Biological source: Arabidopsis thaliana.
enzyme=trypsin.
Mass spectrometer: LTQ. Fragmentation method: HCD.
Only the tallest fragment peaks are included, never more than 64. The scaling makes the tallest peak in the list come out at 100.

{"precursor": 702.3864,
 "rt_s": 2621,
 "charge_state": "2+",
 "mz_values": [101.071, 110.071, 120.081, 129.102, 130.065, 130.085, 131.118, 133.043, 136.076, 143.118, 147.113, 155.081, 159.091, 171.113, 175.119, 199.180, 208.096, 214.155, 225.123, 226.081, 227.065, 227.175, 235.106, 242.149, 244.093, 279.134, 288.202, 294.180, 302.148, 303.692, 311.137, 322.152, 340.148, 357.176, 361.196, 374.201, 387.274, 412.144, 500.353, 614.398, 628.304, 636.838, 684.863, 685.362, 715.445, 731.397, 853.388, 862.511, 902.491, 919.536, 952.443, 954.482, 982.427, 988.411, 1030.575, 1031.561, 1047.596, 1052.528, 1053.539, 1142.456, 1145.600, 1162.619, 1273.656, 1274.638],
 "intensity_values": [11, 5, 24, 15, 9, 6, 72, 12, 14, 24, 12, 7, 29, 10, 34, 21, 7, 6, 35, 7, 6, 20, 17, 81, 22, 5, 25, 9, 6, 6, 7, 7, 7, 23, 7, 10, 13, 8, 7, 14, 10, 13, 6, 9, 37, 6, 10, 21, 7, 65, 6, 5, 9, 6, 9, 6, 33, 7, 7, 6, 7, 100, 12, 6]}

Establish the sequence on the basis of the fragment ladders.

The precursor at m/z 702.3864, charge 2+, has a neutral mass of 1402.758 Da.

We read the y series from the C-terminus, starting from water plus a proton (19.018):
y1 175.119: +156.101 = R
y2 288.202: +113.083 = L/I
y3 387.274: +99.072 = V
y4 500.353: +113.079 = L/I
y5 614.398: +114.045 = N
y6 715.445: +101.047 = T
y7 862.511: +147.066 = F
y8 919.536: +57.025 = G
y9 1047.596: +128.060 = Q
y10 1162.619: +115.023 = D
Step from the final y ion to the whole peptide (MH+): 241.15 = maybe L/I + Q; order not shown

b ions in order from the N-terminus, measured from a proton (1.007):
b2 242.149: +241.142 = maybe L/I + Q; order not shown
b3 357.176: +115.027 = D

Putting the steps together: [gap 241.142]DQGFTNLVLR. This is not a full sequence. Each L may be isoleucine.

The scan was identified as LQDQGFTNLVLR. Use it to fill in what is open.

The gap of 241.142 is LQ, calculated 241.143.
Calculated mass 1402.757 Da; observed 1402.758 Da.

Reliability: firm
Ions assigned: immonium Q = 101.071, immonium F = 120.081, y1 = 175.119, a2 = 214.155, b2-NH3 = 225.123, b2 = 242.149, int(QD) = 244.093, y2 = 288.202, b3-NH3 = 340.148, b3 = 357.176, y3 = 387.274, y4 = 500.353, y5 = 614.398, y11-H2O++ = 636.838, y6 = 715.445, y7 = 862.511, y8 = 919.536, y9-NH3 = 1030.575, y9 = 1047.596, y10-NH3 = 1145.600, y10 = 1162.619, y11-NH3 = 1273.656